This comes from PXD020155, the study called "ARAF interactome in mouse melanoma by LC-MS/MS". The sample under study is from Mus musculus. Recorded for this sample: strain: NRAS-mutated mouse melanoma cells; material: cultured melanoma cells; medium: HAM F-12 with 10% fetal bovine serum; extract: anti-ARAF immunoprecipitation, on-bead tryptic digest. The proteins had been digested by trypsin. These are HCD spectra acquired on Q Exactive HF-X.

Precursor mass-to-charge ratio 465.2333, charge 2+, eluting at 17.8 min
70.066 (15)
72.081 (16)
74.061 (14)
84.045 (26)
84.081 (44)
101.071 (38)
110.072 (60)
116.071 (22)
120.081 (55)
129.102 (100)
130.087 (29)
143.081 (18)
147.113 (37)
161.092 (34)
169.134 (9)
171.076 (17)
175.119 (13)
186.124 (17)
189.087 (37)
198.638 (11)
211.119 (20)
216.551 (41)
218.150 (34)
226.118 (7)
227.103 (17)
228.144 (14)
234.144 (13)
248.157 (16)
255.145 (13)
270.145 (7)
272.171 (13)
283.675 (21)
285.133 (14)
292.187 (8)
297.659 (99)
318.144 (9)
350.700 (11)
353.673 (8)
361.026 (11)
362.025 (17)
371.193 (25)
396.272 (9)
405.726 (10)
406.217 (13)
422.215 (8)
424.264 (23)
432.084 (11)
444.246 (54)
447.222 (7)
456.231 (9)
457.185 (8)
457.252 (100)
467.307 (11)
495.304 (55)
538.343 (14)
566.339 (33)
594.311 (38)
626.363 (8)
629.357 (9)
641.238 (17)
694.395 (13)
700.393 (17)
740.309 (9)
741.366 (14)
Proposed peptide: STFHGQPR [almost certain, 99%]
PTMs: none
Elemental formula: C40H60N14O12
Monoisotopic mass: 928.4515 Da
Explained intensity: 40%
Protein match: MAP/microtubule affinity-regulating kinase 3 (Mark3, Q03141)
Position in protein: 563-570
Protein's organism: Mus musculus
Annotated peaks:
ion	m/z
y4	457.252
y5²⁺	297.659
immonium H	110.072
immonium F	120.081
y5	594.311
immonium Q	101.071
b2	189.087
a2	161.092
immonium Q-NH3	84.045
y6²⁺	371.193
b2-H2O	171.076
immonium P	70.066
immonium T	74.061
y2-NH3	255.145
y2	272.171
y1	175.119
prec-H2O²⁺	456.231
b3-H2O	318.144
Probably co-isolated: ARPVAAQAGKPEAK (3+, m/z 465.27): y1 147.113, y2 218.150, b2 228.144, b4 424.264, y4 444.246, b5 495.304, b6 566.339, y6 629.357, b7 694.395